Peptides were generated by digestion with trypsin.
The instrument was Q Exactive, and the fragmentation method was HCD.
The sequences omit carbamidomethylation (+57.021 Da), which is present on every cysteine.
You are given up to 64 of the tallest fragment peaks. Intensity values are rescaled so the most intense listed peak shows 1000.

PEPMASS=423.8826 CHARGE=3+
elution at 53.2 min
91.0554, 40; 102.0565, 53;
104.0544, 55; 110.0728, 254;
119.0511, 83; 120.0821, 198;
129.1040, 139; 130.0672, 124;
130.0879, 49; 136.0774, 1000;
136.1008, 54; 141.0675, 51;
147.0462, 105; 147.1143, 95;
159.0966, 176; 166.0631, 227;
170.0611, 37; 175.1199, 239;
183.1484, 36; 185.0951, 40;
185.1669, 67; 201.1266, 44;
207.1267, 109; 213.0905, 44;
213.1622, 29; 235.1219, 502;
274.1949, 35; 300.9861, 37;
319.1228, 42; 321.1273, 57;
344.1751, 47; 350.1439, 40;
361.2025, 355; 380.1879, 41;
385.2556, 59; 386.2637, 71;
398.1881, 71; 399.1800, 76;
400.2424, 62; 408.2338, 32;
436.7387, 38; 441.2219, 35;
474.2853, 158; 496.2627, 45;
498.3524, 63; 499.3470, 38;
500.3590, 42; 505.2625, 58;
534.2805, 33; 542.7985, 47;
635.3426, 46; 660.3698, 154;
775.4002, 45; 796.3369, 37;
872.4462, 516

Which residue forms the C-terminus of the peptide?
R = arginine.

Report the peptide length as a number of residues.
Peptide length = 9 residues.

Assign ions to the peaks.
y1 +R = 175.1199, y2 +W = 361.2025, y3 +I = 474.2853, y4 +W = 660.3698, y5 +D = 775.4002, y6 +P = 872.4462, y7^2 +H = 505.2625, b3 +YPH = 398.1881, b6 +PDW = 796.3369, y2-NH3 = 344.1751, y7-H2O^2 = 496.2627, PD-CO internal = 185.0951, PH-CO internal = 207.1267, PD internal = 213.0905, PH internal = 235.1219, immonium H = 110.0728, immonium Y = 136.0774

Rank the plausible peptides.
YPHPDWIWR - confident

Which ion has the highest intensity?
The ion observed at m/z 136.0774 is immonium Y. It represents the immonium ion of tyrosine.